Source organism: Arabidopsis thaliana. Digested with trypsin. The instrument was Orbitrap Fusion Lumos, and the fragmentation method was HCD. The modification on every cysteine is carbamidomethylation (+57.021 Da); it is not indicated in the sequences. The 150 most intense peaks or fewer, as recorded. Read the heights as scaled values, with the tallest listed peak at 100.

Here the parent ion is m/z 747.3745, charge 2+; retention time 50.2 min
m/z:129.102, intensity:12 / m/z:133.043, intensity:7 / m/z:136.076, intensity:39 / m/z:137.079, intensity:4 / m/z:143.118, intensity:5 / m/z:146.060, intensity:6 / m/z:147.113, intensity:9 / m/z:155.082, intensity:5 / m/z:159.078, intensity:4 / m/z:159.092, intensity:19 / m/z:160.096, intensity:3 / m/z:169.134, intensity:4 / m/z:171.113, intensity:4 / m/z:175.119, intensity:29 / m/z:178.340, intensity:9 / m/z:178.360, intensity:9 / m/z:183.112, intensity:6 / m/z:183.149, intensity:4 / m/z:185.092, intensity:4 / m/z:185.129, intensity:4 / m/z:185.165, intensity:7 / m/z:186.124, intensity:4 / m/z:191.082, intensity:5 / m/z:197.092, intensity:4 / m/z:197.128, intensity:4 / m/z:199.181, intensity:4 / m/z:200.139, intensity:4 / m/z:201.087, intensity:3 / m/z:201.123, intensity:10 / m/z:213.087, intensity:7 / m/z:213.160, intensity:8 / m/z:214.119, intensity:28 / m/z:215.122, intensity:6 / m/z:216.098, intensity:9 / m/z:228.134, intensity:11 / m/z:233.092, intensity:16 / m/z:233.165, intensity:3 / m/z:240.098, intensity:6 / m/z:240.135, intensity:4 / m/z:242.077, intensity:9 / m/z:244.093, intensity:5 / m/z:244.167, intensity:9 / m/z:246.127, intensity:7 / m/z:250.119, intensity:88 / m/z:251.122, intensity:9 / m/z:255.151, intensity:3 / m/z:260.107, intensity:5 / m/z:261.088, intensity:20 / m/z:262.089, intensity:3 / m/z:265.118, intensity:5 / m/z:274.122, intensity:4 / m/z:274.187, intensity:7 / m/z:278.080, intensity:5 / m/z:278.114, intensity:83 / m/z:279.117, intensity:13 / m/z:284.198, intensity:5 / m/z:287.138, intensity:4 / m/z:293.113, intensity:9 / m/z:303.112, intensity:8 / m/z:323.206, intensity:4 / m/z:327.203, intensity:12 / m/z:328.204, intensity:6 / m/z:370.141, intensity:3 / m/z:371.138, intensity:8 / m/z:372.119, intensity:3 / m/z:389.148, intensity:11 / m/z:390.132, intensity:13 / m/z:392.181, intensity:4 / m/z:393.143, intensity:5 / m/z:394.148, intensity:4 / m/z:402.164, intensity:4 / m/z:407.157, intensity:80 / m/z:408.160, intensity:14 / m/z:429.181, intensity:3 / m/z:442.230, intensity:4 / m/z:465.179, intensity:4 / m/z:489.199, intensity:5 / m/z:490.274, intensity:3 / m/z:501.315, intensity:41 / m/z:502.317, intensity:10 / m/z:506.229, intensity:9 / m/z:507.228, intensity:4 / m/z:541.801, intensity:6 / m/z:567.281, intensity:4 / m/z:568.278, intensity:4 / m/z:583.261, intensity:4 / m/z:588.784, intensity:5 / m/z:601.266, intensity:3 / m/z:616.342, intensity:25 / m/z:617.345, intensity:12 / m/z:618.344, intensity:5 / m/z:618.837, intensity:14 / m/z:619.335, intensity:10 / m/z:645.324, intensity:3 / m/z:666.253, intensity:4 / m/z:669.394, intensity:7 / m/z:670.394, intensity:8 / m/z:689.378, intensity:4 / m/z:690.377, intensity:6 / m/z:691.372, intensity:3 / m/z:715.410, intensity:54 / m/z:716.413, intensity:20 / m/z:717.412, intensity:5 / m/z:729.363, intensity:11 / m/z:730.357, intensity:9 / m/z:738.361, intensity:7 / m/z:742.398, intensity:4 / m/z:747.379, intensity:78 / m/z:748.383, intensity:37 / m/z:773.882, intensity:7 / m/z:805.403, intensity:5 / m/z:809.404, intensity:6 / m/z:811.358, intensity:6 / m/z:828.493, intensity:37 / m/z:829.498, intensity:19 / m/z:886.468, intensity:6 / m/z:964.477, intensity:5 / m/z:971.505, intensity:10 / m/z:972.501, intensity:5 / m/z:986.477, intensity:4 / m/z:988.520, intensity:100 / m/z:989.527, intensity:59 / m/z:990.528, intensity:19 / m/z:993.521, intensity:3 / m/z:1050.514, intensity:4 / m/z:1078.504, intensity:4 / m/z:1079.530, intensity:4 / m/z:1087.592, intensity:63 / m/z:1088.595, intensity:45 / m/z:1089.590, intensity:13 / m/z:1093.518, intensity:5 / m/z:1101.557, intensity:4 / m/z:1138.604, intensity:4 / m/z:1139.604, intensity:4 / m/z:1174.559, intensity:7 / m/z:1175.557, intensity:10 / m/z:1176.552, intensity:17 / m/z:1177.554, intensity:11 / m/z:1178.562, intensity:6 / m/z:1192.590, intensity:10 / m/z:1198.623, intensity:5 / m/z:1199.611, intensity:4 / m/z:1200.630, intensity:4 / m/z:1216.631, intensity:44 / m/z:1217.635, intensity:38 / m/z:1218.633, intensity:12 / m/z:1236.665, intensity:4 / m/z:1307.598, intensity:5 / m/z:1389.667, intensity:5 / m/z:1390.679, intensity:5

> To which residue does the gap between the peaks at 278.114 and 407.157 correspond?
The gap amounts to 129.043; the matching residue is glutamate (E) at residue mass 129.043.

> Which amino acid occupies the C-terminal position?
Arginine, written R.

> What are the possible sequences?
- NYEVCIVDNLVR (confidence 99%)

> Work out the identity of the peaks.
Imm-C(cam) (133.043) | Imm-Y (136.076) | Imm-Y isotope (137.079) | y1 (175.119) | IV-CO internal (185.165) | NL-CO internal (200.139) | IV internal (213.160) | NL internal (228.134) | CI-CO internal (246.127) | a2 (250.119) | a2 isotope (251.122) | b2-H2O (260.107) | b2-NH3 (261.088) | b2-NH3 isotope (262.089) | YE-CO internal (265.118) | CI internal (274.122) | y2 (274.187) | b2 (278.114) | b2 isotope (279.117) | YE internal (293.113) | NLV internal (327.203) | NLV internal isotope (328.204) | b3-H2O (389.148) | b3-NH3 (390.132) | YEV internal (392.181) | b3 (407.157) | b3 isotope (408.160) | IVDN internal (442.230) | b4-NH3 (489.199) | y4 (501.315) | y4 isotope (502.317) | b4 (506.229) | b4 isotope (507.228) | y5 (616.342) | y5 isotope (617.345) | y5 2nd isotope (618.344) | b5 (666.253) | y6 (715.410) | y6 isotope (716.413) | y6 2nd isotope (717.412) | p^2+ (747.379) | y7 (828.493) | y7 isotope (829.498) | y8-NH3 (971.505) | y8-NH3 isotope (972.501) | y8 (988.520) | y8 isotope (989.527) | y8 2nd isotope (990.528) | y9 (1087.592) | y9 isotope (1088.595) | y9 2nd isotope (1089.590) | y10-H2O (1198.623) | y10-NH3 (1199.611) | y10 (1216.631) | y10 isotope (1217.635) | y10 2nd isotope (1218.633)